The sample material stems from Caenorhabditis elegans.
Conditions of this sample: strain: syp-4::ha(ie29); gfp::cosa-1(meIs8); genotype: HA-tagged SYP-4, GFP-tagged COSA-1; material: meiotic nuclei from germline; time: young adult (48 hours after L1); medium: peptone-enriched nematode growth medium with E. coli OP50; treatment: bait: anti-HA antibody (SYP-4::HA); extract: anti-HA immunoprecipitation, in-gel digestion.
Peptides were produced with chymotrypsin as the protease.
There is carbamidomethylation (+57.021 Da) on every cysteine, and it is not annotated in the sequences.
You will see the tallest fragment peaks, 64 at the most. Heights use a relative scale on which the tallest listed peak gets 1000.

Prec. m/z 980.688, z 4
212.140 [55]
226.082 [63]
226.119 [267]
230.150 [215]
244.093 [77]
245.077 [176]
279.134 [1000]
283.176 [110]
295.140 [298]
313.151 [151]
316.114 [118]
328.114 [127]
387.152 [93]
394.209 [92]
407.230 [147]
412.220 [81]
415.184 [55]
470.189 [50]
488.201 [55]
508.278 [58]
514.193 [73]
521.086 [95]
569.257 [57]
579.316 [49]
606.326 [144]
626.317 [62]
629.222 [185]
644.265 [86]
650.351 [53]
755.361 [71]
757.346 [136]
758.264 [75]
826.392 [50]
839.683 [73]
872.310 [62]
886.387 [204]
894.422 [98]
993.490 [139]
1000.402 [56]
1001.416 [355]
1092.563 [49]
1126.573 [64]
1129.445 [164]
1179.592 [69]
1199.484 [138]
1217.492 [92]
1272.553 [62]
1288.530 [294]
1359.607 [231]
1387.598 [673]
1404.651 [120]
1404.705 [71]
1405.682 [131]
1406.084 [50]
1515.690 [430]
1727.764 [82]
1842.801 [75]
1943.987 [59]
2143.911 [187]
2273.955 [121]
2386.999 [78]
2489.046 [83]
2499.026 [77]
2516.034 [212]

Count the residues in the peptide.
34 amino acid residues.

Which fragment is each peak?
{"y2": 279.134, "y3": 407.230, "y4": 508.278, "y5": 579.316, "y6": 650.351, "y8": 894.422, "y9": 993.490, "y10": 1092.563, "y11": 1179.592, "y13": 1404.705, "b2": 245.077, "b5": 644.265, "b6": 757.346, "b7": 886.387, "b8": 1001.416, "b10": 1217.492, "b11": 1288.530, "b12": 1387.598, "b13": 1515.690, "b15": 1727.764, "b16": 1842.801, "b18": 2143.911, "b20": 2386.999, "b21": 2516.034, "b10-H2O": 1199.484, "b21-NH3": 2499.026, "b24-NH3 2+": 1406.084, "a12": 1359.607, "int. TK-H2O": 212.140, "int. EN-H2O": 226.082, "int. PQ": 226.119, "int. TK": 230.150, "int. EN": 244.093, "int. PQS-H2O": 295.140, "int. PQS": 313.151, "int. DEA": 316.114, "int. PDD": 328.114, "int. DEAA": 387.152, "int. PQSV": 412.220, "int. VDEA": 415.184, "int. ENEP": 470.189, "int. PDDW": 514.193, "int. PQSVVD": 626.317, "int. PDDWD": 629.222, "int. PDDWDE": 758.264}

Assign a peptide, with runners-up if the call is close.
DERENIEDESAVKPDDWDENEPQSVVDEAATKPY (confidence 99%)

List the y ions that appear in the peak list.
y2, y3, y4, y5, y6, y8, y9, y10, y11 and y13.